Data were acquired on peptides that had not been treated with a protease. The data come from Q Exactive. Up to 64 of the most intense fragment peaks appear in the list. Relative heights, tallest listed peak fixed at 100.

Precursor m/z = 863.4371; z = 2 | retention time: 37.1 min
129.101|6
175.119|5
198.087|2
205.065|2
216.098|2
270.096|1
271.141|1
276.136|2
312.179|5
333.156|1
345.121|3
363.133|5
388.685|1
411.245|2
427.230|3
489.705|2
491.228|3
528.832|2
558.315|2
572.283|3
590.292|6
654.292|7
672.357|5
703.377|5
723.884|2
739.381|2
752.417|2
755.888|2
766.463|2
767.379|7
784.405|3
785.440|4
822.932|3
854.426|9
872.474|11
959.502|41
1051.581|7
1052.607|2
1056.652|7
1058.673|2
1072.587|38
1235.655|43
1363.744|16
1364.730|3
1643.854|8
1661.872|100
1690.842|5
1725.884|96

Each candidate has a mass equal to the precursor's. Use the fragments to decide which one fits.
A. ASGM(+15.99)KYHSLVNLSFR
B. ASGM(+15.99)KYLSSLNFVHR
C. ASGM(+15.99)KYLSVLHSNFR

Choose B, ASGM(+15.99)KYLSSLNFVHR. Matching the b and y ions to the spectrum gives 10 for A, 18 for B and 13 for C.

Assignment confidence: 0.99
Identified fragments: 1235.655 (y(10)), 959.502 (y(8)), 1072.587 (y(9)), 1363.744 (y(11)), 872.474 (y(7)), 854.426 (prec-H2O(2+)), 767.379 (b(7)), 654.292 (b(6)), 590.292 (b(6)-CH4SO), 703.377 (b(7)-CH4SO), 363.133 (b(4)), 672.357 (y(5)), 312.179 (y(2)), 175.119 (y(1)), 785.440 (y(6)), 427.230 (b(5)-CH4SO), 491.228 (b(5)), 784.405 (y(13)(2+)), 345.121 (b(4)-H2O), 411.245 (y(3)), 216.098 (b(3)), 198.087 (b(3)-H2O), 558.315 (y(4)), 739.381 (a(7)), 276.136 (internal M(+15.99)K), 755.888 (y(12)(2+)), 205.065 (internal GM(+15.99))